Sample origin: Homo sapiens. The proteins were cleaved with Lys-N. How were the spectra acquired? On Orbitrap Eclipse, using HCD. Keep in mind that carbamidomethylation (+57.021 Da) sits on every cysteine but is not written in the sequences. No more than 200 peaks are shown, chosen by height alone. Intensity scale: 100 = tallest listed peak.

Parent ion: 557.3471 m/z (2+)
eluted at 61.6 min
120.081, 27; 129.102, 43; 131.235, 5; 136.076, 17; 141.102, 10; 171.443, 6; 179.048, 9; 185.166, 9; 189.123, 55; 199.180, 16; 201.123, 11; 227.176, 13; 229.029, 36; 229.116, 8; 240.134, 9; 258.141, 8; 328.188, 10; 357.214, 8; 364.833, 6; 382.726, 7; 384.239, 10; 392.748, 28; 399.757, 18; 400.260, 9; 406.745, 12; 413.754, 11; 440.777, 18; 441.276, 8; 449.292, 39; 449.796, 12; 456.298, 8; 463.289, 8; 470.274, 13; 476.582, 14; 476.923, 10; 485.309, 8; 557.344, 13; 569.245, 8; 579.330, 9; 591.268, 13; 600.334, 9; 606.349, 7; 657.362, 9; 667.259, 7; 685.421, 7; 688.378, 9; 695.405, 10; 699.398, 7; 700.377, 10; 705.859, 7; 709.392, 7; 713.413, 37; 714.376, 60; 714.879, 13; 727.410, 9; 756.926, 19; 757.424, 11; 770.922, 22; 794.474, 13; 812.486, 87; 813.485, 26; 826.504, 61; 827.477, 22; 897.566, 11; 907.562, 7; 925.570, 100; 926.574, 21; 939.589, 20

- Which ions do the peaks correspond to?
  - 189.12: y2 +LG
- 258.14: b2 +KE
- 485.31: b4 +KV
- 600.33: b5 +D
- 713.41: b6 +L
- 357.21: b6++
- 812.49: b7 +V
- 406.75: b7++
- 925.57: b8 +L
- 463.29: b8++
- 240.13: b2-H2O
- 695.41: b6-H2O
- 794.47: b7-H2O
- 907.56: b8-H2O
- 685.42: a6
- 557.34: parent++
- 328.19: int. VDL
- 813.49: b7 isotope
- 926.57: b8 isotope

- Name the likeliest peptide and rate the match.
  #1 KEKVDLVLLG (0.99)

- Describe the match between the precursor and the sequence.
  -0.8 ppm, based on a calculated m/z of 557.3475.

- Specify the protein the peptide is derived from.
  Electron transfer flavoprotein subunit beta (ETFB, P38117), residues 114 to 123.